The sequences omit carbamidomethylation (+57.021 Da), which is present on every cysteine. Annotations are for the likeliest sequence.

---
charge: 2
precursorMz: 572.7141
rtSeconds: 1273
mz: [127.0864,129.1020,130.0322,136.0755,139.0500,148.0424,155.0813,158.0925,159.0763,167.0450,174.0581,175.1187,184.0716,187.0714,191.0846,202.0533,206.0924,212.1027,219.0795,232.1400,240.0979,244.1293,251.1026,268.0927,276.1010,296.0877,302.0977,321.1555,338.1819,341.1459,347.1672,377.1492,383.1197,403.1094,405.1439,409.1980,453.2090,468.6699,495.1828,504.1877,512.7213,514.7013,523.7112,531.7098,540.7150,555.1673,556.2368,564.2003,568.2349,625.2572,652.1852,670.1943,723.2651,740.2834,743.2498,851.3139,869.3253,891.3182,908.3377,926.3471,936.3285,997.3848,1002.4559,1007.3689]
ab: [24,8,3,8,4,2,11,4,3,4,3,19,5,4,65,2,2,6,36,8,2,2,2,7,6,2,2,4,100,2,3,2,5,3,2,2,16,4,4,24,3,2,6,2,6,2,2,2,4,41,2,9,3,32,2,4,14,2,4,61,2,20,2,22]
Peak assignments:
* 338.1819 = y2+
* 191.0846 = a2+
* 926.3471 = y8+
* 625.2572 = y5+
* 219.0795 = b2+
* 740.2834 = y6+
* 997.3848 = y9+
* 175.1187 = y1+
* 453.2090 = y3+
* 869.3253 = y7+
* 155.0813 = b2-CH4SO+
* 136.0755 = imm(Y)
* 276.1010 = b3+
* 540.7150 = parent-CH4SO++
* 212.1027 = b3-CH4SO+
* 158.0925 = y1-NH3+
* 321.1555 = y2-NH3+
* 851.3139 = y7-H2O+
* 908.3377 = y8-H2O+
* 568.2349 = y4+
* 187.0714 = GE internal
* 403.1094 = DGDD internal
* 159.0763 = GE-CO internal
* 564.2003 = parent-NH3++
* 405.1439 = b4+
* 377.1492 = a4+
* 743.2498 = b8-CH4SO+
* 341.1459 = b4-CH4SO+
* 302.0977 = GED internal
Assignment: M(ox)AGEDGDDYR
Posterior probability: 0.99
Modifications: oxidation on M1
Chemical formula: C44H65N13O21S
Calculated monoisotopic mass: 1143.4139 Da
Precursor mass error: -0.2 ppm
Share of listed intensity explained: 73%
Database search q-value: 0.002
Protein match: HCN channel protein (A0A0U2UTV7)
Position in protein: 671-680
Order taken from the database: none

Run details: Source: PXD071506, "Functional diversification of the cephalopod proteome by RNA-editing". Species listed for the study: Homo sapiens and Doryteuthis pealeii. Proteolytic enzyme: trypsin. Instrument used: Orbitrap Exploris 480. Fragmentation used: HCD.